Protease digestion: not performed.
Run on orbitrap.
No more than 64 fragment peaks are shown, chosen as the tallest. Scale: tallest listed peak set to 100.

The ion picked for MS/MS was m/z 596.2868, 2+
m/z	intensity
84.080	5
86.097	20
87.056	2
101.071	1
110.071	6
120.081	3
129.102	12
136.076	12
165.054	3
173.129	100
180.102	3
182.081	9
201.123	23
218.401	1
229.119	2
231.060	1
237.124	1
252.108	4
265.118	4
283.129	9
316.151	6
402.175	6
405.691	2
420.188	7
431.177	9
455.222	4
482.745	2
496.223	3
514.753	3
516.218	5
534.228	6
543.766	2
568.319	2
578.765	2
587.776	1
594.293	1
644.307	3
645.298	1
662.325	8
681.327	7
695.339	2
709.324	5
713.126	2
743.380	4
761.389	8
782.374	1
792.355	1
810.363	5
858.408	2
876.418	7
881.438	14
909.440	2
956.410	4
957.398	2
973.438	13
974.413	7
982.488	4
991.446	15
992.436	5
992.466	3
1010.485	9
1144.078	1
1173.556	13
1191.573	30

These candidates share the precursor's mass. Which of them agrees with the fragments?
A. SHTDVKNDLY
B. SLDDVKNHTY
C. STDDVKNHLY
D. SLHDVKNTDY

Select B (SLDDVKNHTY). Matched fragment ions of the b and y series: 3 for A, 15 for B, 2 for C and 5 for D.

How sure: 0.99
Annotation:
  182.08 y1
  283.13 y2
  420.19 y3
  534.23 y4
  662.33 y5
  761.39 y6
  876.42 y7
  991.45 y8
  496.22 y8(2+)
  201.12 b2
  316.15 b3
  431.18 b4
  909.44 b8
  455.22 b8(2+)
  1010.49 b9
  265.12 y2-H2O
  402.18 y3-H2O
  516.22 y4-H2O
  644.31 y5-H2O
  645.30 y5-NH3
  743.38 y6-H2O
  858.41 y7-H2O
  973.44 y8-H2O
  974.41 y8-NH3
  543.77 y9-H2O(2+)
  992.47 b9-H2O
  173.13 a2
  982.49 a9
  587.78 parent-NH3(2+)
  229.12 LD internal
  231.06 DD internal
  252.11 NH internal
  84.08 imm. K-NH3
  86.10 imm. L/I
  87.06 imm. N
  110.07 imm. H
  136.08 imm. Y